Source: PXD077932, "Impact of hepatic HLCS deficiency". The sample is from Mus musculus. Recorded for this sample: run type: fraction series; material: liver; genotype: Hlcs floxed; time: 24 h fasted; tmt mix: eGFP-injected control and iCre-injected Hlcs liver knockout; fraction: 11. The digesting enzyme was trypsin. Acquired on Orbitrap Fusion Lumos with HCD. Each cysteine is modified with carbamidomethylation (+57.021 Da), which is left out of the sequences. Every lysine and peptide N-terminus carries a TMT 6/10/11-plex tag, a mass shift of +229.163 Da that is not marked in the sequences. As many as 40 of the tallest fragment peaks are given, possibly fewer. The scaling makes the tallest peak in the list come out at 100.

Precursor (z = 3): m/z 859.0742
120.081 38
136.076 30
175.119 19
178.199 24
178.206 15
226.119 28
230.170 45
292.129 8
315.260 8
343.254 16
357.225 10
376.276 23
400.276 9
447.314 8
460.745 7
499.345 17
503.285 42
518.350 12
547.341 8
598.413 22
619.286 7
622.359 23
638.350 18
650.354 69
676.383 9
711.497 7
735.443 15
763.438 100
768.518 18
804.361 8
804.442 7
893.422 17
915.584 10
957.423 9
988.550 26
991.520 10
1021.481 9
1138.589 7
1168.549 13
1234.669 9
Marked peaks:
120.081 Imm-F
136.076 Imm-Y
175.119 y1+
226.119 int PQ
230.170 cleaved tag
292.129 int QY
315.260 a1+
343.254 b1+
357.225 y3-CH4SO+
503.285 b2+
619.286 y5-CH4SO+
622.359 a3+
650.354 b3+
735.443 a4+
763.438 b4+
957.423 y8-CH4SO+
988.550 b6+
ID: ICFIPQYQFQSNHM[Oxidation]DM[Oxidation]VR
ID confidence: very likely
PTMs: oxidation on M14 and oxidation on M16 | Monoisotopic mass: 2574.2021 Da | Explained intensity: 63% | Bond coverage: 6 of 17 | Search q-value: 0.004 | Source protein: 5-formyltetrahydrofolate cyclo-ligase (Mthfsl, L7N466) | Protein's organism: Mus musculus | Neutral mass: 2574.201 Da | Residues the ladder does not order: P5-Q6, Y7-V17